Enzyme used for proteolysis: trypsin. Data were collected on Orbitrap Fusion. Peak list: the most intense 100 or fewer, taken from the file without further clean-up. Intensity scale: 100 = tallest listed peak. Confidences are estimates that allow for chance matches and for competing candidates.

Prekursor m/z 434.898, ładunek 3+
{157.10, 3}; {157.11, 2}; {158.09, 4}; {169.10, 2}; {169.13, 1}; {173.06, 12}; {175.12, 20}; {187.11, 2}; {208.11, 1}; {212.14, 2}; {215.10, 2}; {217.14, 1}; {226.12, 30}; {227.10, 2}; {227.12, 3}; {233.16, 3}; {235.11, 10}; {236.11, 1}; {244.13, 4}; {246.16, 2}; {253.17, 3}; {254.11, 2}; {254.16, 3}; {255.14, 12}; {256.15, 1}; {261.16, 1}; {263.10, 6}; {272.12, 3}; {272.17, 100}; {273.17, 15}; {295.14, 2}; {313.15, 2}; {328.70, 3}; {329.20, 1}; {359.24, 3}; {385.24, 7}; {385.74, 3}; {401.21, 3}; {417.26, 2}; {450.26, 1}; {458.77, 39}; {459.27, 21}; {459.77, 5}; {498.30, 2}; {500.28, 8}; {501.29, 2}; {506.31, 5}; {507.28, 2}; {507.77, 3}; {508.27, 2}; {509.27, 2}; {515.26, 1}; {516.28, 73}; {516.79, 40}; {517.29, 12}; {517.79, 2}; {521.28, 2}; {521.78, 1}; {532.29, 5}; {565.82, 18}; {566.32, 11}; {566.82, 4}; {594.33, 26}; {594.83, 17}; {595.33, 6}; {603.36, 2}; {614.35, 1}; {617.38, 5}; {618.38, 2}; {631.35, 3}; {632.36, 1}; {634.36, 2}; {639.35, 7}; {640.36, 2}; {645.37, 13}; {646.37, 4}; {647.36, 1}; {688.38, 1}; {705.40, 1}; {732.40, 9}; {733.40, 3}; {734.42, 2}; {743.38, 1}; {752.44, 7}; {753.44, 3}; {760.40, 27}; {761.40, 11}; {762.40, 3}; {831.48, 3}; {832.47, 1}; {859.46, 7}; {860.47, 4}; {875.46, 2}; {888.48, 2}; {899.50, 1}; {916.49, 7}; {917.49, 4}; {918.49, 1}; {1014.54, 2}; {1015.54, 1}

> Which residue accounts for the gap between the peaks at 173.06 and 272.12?
Gap of 99.06 observed, consistent with residue mass 99.07 for valine (V).

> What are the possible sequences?
1) N(+0.98)GVDFLRVEPR (prob. 99%)

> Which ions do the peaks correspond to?
157.10 → internal GV
157.11 → y_1-H2O
158.09 → y_1-NH3
173.06 → b_2
175.12 → y_1
187.11 → internal VD-CO
215.10 → internal VD
227.10 → internal EP
233.16 → internal FL-CO
235.11 → internal DF-CO
236.11 → internal DF-CO isotope
244.13 → a_3
254.11 → b_3-H2O
254.16 → y_2-H2O
255.14 → y_2-NH3
256.15 → y_2-NH3 isotope
261.16 → internal FL
263.10 → internal DF
272.12 → b_3
272.17 → y_2
273.17 → y_2 isotope
328.70 → y_5++
329.20 → y_5++ isotope
385.24 → y_6++
385.74 → y_6++ isotope
401.21 → y_3
417.26 → internal FLR
450.26 → y_7-NH3++
458.77 → y_7++
459.27 → y_7++ isotope
459.77 → y_7++ 2nd isotope
498.30 → internal LRVE
500.28 → y_4
501.29 → y_4 isotope
507.28 → y_8-H2O++
507.77 → y_8-NH3++
508.27 → y_8-NH3++ isotope
516.28 → y_8++
516.79 → y_8++ isotope
517.29 → y_8++ 2nd isotope
517.79 → y_8++ 3rd isotope
532.29 → internal DFLR
565.82 → y_9++
566.32 → y_9++ isotope
566.82 → y_9++ 2nd isotope
594.33 → y_10++
594.83 → y_10++ isotope
595.33 → y_10++ 2nd isotope
639.35 → y_5-NH3
640.36 → y_5-NH3 isotope
752.44 → y_6-NH3
753.44 → y_6-NH3 isotope
899.50 → y_7-NH3
1014.54 → y_8-NH3
1015.54 → y_8-NH3 isotope

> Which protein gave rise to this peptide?
Outer membrane protein assembly factor BamA (bamA, Q5LSU6, Ruegeria pomeroyi), residues 337 to 347.

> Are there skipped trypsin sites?
1 missed: after R7.

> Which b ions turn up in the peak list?
b2 and b3.